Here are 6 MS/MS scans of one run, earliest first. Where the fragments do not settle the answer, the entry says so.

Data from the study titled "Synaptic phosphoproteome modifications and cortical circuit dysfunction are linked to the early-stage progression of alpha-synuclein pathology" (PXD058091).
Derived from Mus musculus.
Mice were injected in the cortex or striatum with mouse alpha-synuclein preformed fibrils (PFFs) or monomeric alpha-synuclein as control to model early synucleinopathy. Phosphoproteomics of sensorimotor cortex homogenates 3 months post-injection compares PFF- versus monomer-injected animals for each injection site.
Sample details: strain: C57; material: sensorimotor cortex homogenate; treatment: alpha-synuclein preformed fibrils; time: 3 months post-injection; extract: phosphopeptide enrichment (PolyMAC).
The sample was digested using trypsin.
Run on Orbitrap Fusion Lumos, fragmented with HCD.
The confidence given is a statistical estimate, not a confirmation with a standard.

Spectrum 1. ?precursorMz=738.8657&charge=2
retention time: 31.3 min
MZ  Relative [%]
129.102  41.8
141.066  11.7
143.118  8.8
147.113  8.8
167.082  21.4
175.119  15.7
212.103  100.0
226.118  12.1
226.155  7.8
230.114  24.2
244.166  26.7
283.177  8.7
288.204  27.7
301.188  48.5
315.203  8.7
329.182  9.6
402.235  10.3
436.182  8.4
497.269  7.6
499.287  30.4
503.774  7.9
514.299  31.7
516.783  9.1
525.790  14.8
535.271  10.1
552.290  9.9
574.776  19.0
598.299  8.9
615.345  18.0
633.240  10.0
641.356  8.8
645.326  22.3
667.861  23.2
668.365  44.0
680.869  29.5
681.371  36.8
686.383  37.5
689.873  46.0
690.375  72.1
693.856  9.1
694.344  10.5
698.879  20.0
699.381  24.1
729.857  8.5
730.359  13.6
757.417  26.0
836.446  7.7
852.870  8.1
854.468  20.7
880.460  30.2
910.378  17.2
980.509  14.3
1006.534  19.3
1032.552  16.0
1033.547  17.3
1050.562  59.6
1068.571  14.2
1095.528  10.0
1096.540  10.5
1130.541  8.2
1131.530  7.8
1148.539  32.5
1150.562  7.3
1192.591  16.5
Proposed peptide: GTAVPQRTS(+79.97)PTGPK (0.75) / GTAVPQRT(+79.97)SPTGPK (0.20)
Peak identities, taking the likeliest candidate: 147.11 = y1 +K, 244.17 = y2 +P, 301.19 = y3 +G, 402.24 = y4 +T, 499.29 = y5 +P, 1148.54 = y10, 574.78 = y10++, 230.11 = b3 +GTA, 329.18 = b4 +V, 129.10 = y1-H2O, 226.16 = y2-H2O, 283.18 = y3-H2O, 1050.56 = y10-H3PO4, 1130.54 = y10-H2O, 1131.53 = y10-NH3, 525.79 = y10-H3PO4++, 141.07 = b2-H2O, 212.10 = b3-H2O, 880.46 = b9-H3PO4, 689.87 = precursor-H3PO4++, 729.86 = precursor-H2O++, 690.38 = precursor-H3PO4++ M+1, 730.36 = precursor-H2O++ M+1

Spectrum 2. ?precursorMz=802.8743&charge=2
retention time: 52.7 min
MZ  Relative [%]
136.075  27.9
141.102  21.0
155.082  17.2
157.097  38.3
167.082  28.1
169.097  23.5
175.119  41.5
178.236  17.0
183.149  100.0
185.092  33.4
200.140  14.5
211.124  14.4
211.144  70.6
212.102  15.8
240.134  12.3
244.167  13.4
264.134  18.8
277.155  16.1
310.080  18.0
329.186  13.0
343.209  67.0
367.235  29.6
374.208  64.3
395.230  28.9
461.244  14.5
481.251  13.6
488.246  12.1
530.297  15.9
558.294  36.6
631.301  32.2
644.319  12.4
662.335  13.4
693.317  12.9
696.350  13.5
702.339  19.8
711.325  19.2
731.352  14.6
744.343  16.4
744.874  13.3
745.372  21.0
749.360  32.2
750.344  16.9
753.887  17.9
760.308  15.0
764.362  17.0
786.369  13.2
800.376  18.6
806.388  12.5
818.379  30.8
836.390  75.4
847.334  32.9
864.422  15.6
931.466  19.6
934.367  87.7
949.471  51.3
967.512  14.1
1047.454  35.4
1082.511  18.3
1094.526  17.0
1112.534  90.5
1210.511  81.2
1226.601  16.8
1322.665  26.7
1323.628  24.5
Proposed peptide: PSPIYISSYSS(+79.97)PAR (0.90) / PSPIYISSYS(+79.97)SPAR (0.05)
Elemental formula: C69H106N17O25P
Calculated monoisotopic mass: 1603.7283 Da
Backbone bonds with an ion: 8 of 13
Peak identities, taking the likeliest candidate: 175.12 = y1 +R, 343.21 = y3 +PA, 760.31 = y6 +YSS(+79.97), 847.33 = y7 +S, 934.37 = y8 +S, 1047.45 = y9 +I, 1210.51 = y10 +Y, 185.09 = b2 +PS, 395.23 = b4 +PI, 558.29 = b5 +Y, 662.34 = y6-H3PO4, 749.36 = y7-H3PO4, 836.39 = y8-H3PO4, 949.47 = y9-H3PO4, 1112.53 = y10-H3PO4, 1322.67 = y12-H3PO4, 167.08 = b2-H2O, 264.13 = b3-H2O, 157.10 = a2, 367.24 = a4, 530.30 = a5, 753.89 = precursor-H3PO4++, 141.10 = internal-PA-CO, 169.10 = internal-PA, 183.15 = internal-PI-CO, 211.14 = internal-PI, 277.16 = internal-IY, 374.21 = internal-PIY, 136.08 = imm. Y

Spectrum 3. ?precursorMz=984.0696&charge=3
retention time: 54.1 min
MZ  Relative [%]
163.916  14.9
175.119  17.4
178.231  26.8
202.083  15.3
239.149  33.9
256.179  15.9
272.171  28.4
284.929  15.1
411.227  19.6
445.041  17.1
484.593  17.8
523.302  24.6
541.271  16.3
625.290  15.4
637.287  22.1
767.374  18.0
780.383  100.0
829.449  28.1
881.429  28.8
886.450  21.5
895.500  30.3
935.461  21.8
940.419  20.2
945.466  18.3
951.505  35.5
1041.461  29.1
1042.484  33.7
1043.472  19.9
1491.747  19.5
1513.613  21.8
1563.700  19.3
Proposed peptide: VRPYIAEGES(+79.97)DTDS(+79.97)DLC(+57.02)TPC(+57.02)GPPPR as its M+1 isotope (0.40) / VRPYIAEGESDT(+79.97)DS(+79.97)DLC(+57.02)TPC(+57.02)GPPPR as its M+1 isotope (0.25) / VRPYIAEGES(+79.97)DT(+79.97)DSDLC(+57.02)TPC(+57.02)GPPPR as its M+1 isotope (0.20)
Peak identities, taking the likeliest candidate: 175.12 = y1 +R, 272.17 = y2 +P, 523.30 = y5 +GPP, 780.38 = y7 +PC(+57.02), 881.43 = y8 +T, 1041.46 = y9 +C(+57.02), 256.18 = b2 +VR, 829.45 = b7, 1513.61 = b13, 239.15 = b2-NH3

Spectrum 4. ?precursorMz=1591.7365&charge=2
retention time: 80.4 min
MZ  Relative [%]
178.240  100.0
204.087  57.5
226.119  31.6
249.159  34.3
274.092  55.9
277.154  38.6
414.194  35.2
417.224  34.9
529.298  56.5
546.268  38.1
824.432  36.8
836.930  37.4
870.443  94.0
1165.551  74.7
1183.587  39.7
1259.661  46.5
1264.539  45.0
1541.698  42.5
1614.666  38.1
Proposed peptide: YIFS(+79.97)PGGLSESPGQLEQQPESPLNENQR as its M+1 isotope (0.25) / YIFSPGGLSES(+79.97)PGQLEQQPESPLNENQR as its M+1 isotope (0.20) / YIFSPGGLS(+79.97)ESPGQLEQQPESPLNENQR as its M+1 isotope (0.05)
Peak identities, taking the likeliest candidate: 417.22 = y3 +NQR, 546.27 = y4 +E, 870.44 = y7 +PLN, 1183.59 = y10 +PES, 277.15 = b2 +YI, 1165.55 = y10-H2O, 249.16 = a2

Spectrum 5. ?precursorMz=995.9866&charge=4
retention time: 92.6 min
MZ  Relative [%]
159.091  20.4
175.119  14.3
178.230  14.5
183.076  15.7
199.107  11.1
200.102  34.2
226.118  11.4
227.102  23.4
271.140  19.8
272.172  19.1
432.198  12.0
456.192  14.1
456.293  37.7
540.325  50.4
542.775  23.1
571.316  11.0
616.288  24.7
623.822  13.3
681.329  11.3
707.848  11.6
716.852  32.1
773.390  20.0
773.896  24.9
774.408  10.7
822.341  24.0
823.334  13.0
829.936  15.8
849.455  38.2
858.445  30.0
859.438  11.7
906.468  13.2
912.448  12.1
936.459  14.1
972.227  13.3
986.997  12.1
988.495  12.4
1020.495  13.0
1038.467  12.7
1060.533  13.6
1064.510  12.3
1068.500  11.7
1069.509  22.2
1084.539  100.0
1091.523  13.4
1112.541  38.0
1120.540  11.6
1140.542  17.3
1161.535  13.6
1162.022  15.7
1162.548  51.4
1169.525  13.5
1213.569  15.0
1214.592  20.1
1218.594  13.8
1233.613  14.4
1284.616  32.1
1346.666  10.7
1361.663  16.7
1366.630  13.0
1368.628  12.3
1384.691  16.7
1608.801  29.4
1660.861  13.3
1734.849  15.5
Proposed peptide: AQALRPPDGPGWDALLPSPAHGS(+79.97)PGAVAEPETWDLAPR as its M+1 isotope (0.98)
Elemental formula: C175H264N49O56P
Calculated monoisotopic mass: 3978.9054 Da
Backbone bonds with an ion: 19 of 37
Peak identities: 175.12 = y1 +R, 272.17 = y2 +P, 456.29 = y4 +LA, 571.32 = y5 +D, 858.45 = y7 +TW, 1084.54 = y9 +PE, 542.78 = y9++, 1213.57 = y10 +E, 1284.62 = y11 +A, 1608.80 = y15, 1161.54 = y22++, 200.10 = b2 +AQ, 271.14 = b3 +A, 540.33 = b5 +LR, 849.46 = b8 +PPD, 906.47 = b9 +G, 623.82 = b12++ +PGW, 1361.66 = b13 +D, 681.33 = b13++, 716.85 = b14++ +A, 773.39 = b15++ +L, 829.94 = b16++ +L, 1734.85 = y17-H3PO4, 936.46 = y18-H3PO4++, 1020.50 = y20-H3PO4++, 1112.54 = y22-H3PO4++, 183.08 = b2-NH3, 707.85 = b14-H2O++, 1214.59 = b25-H3PO4++, 199.11 = internal-EP-CO, 226.12 = internal-PGA, 227.10 = internal-EP, 159.09 = imm. W, 773.90 = b15++ M+1

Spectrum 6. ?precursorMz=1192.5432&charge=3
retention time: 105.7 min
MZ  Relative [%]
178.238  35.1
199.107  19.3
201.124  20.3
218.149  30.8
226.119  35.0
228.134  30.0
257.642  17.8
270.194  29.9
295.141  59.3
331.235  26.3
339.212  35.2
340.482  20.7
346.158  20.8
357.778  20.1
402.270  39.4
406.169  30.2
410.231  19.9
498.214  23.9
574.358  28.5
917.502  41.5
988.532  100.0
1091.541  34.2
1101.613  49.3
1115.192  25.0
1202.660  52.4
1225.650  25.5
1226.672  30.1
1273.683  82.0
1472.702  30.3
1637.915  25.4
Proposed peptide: RLS(+79.97)NVS(+79.97)SSGS(+79.97)INLLES(+79.97)PQLATLAEDVTAALAK (0.10) / RLS(+79.97)NVSS(+79.97)SGS(+79.97)INLLES(+79.97)PQLATLAEDVTAALAK (0.10) / RLS(+79.97)NVS(+79.97)SS(+79.97)GSINLLES(+79.97)PQLATLAEDVTAALAK (0.10) / RLS(+79.97)NVS(+79.97)S(+79.97)SGSINLLES(+79.97)PQLATLAEDVTAALAK (0.10)
Peak identities, taking the likeliest candidate: 218.15 = y2 +AK, 331.24 = y3 +L, 402.27 = y4 +A, 574.36 = y6 +TA, 917.50 = y9 +EDV, 988.53 = y10 +A, 1101.61 = y11 +L, 1202.66 = y12 +T, 1273.68 = y13 +A, 270.19 = b2 +RL, 201.12 = y2-NH3, 339.21 = b3-H3PO4, 226.12 = internal-PQ, 228.13 = internal-IN